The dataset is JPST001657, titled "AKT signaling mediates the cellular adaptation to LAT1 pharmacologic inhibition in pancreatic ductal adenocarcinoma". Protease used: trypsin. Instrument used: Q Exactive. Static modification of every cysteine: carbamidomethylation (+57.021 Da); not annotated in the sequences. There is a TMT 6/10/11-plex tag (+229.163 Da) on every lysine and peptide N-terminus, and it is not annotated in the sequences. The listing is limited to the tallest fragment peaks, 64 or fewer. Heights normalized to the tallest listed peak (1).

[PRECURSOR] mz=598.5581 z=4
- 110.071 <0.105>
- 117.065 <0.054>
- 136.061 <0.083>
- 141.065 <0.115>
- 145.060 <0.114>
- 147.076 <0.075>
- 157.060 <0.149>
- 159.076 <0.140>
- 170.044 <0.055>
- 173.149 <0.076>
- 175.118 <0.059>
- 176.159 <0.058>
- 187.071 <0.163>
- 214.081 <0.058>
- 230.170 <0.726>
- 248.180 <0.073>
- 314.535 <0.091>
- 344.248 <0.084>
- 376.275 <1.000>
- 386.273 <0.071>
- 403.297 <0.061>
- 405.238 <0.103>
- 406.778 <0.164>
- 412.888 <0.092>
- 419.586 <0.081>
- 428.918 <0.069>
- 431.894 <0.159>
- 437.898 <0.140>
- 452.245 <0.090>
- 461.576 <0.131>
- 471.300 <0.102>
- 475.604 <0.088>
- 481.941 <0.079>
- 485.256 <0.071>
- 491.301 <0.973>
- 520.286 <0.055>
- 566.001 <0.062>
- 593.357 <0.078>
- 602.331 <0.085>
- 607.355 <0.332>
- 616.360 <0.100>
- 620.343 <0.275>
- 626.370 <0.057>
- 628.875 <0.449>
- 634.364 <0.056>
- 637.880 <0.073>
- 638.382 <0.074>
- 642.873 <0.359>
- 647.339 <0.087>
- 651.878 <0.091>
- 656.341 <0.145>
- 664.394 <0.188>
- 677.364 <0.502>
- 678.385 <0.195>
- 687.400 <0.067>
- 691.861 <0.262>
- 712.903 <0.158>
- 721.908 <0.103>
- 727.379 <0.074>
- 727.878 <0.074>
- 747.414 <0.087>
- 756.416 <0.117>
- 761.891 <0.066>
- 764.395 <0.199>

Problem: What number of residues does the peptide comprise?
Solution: 17 residues.

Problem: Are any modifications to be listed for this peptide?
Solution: Reportable modification: yes; phosphorylation on S3.

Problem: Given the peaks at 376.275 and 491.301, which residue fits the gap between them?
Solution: Gap of 115.026 observed, consistent with residue mass 115.027 for aspartate (D).

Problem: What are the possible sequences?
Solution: RKS[Phospho]EAGSGAASSSGEDK - firm, 99%

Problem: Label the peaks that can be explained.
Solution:
* 376.275 = y1
* 491.301 = y2
* 620.343 = y3
* 677.364 = y4
* 764.395 = y5
* 386.273 = b1
* 520.286 = b4++
* 656.341 = b8++
* 437.898 = b8+++
* 691.861 = b9++
* 461.576 = b9+++
* 727.379 = b10++
* 485.256 = b10+++
* 602.331 = y3-H2O
* 406.778 = b3-H3PO4++
* 471.300 = b4-H3PO4++
* 607.355 = b8-H3PO4++
* 647.339 = b8-H2O++
* 642.873 = b9-H3PO4++
* 678.385 = b10-H3PO4++
* 721.908 = b11-H3PO4++
* 761.891 = b11-H2O++
* 117.065 = internal GS-CO
* 141.065 = internal AS-H2O
* 145.060 = internal GS
* 159.076 = internal AS
* 187.071 = internal GE
* 230.170 = intact tag
* 727.878 = b10++ isotope